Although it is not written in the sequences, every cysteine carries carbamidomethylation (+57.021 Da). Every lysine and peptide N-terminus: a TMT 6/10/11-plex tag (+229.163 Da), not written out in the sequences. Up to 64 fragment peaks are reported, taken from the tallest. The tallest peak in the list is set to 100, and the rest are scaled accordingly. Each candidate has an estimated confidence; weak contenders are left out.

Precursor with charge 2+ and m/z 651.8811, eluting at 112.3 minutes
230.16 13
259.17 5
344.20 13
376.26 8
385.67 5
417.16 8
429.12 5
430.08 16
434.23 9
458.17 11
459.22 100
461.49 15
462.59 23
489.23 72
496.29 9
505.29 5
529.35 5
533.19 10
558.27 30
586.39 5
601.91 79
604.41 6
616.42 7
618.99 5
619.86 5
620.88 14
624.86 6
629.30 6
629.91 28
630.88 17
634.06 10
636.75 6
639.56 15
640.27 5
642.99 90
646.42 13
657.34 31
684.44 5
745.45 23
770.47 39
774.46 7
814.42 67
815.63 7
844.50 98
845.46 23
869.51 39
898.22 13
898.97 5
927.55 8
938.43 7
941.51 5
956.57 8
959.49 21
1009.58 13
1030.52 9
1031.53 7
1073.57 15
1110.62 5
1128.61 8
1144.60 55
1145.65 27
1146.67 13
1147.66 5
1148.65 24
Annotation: y2-NH3 at 259.17, b1 at 344.20, y4-NH3 at 417.16, y4 at 434.23, b2 at 459.22, y5 at 533.19, b3 at 558.27, b4-NH3 at 640.27, parent-H2O 2+ at 642.99, y6 at 646.42, b4 at 657.34, y7 at 745.45, b5 at 770.47, y8 at 844.50, y8 M+1 at 845.46, b6 at 869.51, b7-H2O at 938.43, y9-H2O at 941.51, b7 at 956.57, y9 at 959.49, b8-H2O at 1009.58, b9-H2O at 1110.62, b9 at 1128.61
Top candidate: NDVVIVSATR (almost certain)
Modified residues: only the fixed ones
Share of listed intensity explained: 48%
Bonds covered: 8 of 9
From protein: Acetyl-CoA acetyltransferase, mitochondrial (Acat1, P17764)
Protein positions: 37-46
Taxon: Rattus norvegicus
Precursor neutral mass: 1301.748 Da
Residues whose order the peaks leave open: A8-T9

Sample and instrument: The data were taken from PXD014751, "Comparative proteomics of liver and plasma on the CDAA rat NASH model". The sample was prepared from Rattus norvegicus. Experimental condition: strain: Han Wistar (RjHan:WI); time: 12 weeks on diet; diet: CDAA and CSAA animals mixed in one TMT plex. Protease: trypsin. Spectra were recorded on Orbitrap Fusion Lumos using CID fragmentation. Expect fragment mass errors of up to 0.5 m/z.